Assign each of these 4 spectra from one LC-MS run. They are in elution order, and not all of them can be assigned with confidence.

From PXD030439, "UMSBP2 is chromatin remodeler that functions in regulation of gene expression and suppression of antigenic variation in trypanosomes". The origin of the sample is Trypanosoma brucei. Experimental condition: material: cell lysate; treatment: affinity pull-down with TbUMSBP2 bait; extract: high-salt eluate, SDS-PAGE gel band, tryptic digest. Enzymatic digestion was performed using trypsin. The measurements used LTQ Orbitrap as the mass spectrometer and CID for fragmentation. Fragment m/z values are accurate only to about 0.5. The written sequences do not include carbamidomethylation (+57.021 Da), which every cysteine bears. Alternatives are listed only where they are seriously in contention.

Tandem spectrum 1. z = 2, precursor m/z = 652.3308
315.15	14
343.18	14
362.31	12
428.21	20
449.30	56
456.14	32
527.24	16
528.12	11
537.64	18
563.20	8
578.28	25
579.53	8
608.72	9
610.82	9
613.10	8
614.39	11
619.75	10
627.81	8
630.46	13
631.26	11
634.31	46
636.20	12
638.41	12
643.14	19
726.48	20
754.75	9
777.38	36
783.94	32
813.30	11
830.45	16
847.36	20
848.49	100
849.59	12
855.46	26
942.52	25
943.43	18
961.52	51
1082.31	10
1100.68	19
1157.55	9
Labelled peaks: y4 362.31 | y5 +S 449.30 | y6 +Q(+0.98) 578.28 | y8 +QA 777.38 | y9 +A 848.49 | y10 +I 961.52 | b4 343.18 | b5 +I 456.14 | b6 +A 527.24 | b8 +QA 726.48 | b9 +Q(+0.98) 855.46 | b10 +S 942.52 | b12 +GT 1100.68 | b13 +G 1157.55 | y9-H2O 830.45 | b7-NH3 638.41 | a4 315.15 | a5 428.21 | y9 13C 849.59 | b10 13C 943.43
Ranking: {"GGDIIAQAQ(+0.98)SGTGK": 0.98}
Molecular formula: C53H90N16O22 | Cleavages seen: 8 of 13 | Protein match: Probable eukaryotic initiation factor 4A (Tb09.160.3270, Q38F76) | Measured neutral mass: 1302.647 Da

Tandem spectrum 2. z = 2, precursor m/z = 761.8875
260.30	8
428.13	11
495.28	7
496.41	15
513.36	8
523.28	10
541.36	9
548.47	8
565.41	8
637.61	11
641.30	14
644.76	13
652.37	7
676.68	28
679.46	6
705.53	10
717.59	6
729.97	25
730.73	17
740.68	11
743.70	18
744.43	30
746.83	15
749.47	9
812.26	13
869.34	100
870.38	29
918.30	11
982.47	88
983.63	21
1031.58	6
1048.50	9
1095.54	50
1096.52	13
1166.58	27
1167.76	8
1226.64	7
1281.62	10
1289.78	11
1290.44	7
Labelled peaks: y5 565.41 | y6 +S 652.37 | y7 +C 812.26 | y8 +G 869.34 | y9 +L 982.47 | y10 +I 1095.54 | y10(2+) 548.47 | y11 +A 1166.58 | y12 +N(+0.98) 1281.62 | y12(2+) 641.30 | y14(2+) +GA 705.53 | b5 428.13 | b6 +I 541.36 | b6-H2O 523.28 | a6 513.36 | y8 13C 870.38 | y9 13C 983.63 | y10 13C 1096.52 | y11 13C 1167.76
Ranking: {"LGAN(+0.98)AILGCSM(+15.99)AISK": 0.98}
Molecular formula: C63H111N17O22S2 | Cleavages seen: 9 of 14 | Protein match: phosphopyruvate hydratase (Tb10.70.4740, Q38BV6) | Measured neutral mass: 1521.760 Da

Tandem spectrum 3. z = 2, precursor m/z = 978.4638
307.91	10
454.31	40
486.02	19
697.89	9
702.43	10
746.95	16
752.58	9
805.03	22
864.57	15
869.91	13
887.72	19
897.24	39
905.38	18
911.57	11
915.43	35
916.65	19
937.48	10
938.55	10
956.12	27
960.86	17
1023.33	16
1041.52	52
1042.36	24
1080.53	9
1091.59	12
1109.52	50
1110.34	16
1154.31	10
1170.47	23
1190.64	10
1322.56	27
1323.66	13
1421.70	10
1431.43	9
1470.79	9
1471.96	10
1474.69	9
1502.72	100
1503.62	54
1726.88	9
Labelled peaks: y4 454.31 | y9 915.43 | y11 +GD(+21.98) 1109.52 | y13 +NV 1322.56 | y14 +V 1421.70 | y15(2+) +A 746.95 | y18(2+) +GQD 897.24 | b10 1041.52 | b11 +E 1170.47 | b14 +GGF 1431.43 | b15 +A 1502.72 | y11-H2O 1091.59 | y12-H2O 1190.64 | y14-H2O(2+) 702.43 | b10-H2O 1023.33 | y15-H2O or a15 1474.69 | b10 13C 1042.36 | y11 13C 1110.34 | y13 13C 1323.66 | b15 13C 1503.62
Ranking: {"YGQDAVNVGDEGGFAPPIK with a sodium ion in place of a proton (+21.982 Da); the site is not settled": 0.90}
Protein match: phosphopyruvate hydratase (Tb10.70.4740, Q38BV6) | Measured neutral mass: 1954.913 Da

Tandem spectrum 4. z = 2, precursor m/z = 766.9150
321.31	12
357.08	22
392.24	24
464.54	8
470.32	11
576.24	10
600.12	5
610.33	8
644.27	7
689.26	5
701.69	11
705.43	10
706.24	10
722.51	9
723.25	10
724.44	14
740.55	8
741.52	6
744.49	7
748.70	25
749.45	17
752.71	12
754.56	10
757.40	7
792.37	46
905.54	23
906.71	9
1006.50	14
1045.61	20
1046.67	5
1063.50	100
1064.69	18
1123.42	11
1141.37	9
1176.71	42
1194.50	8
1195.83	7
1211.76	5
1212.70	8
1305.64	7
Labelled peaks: y3 +SSK 321.31 | y4 +A 392.24 | y6 +AI 576.24 | y7 +E 705.43 | y8 +S 792.37 | y9 +I 905.54 | y10 +T 1006.50 | y11 +G 1063.50 | y12 +I 1176.71 | b3 +IN(+0.98)Q 357.08 | b4 +I 470.32 | b11 1141.37 | b12 +A 1212.70 | y11-H2O 1045.61 | b6-H2O 610.33 | b7-H2O 723.25 | b7-NH3 724.44 | b12-H2O 1194.50 | b12-NH3 1195.83 | y9 13C 906.71 | y11 13C 1064.69
Ranking: {"IN(+0.98)QIGTISEAIASSK": 0.55, "INQ(+0.98)IGTISEAIASSK": 0.40}
The site of the modification is ambiguous.
Protein match: phosphopyruvate hydratase (Tb10.70.4740, Q38BV6) | Measured neutral mass: 1531.815 Da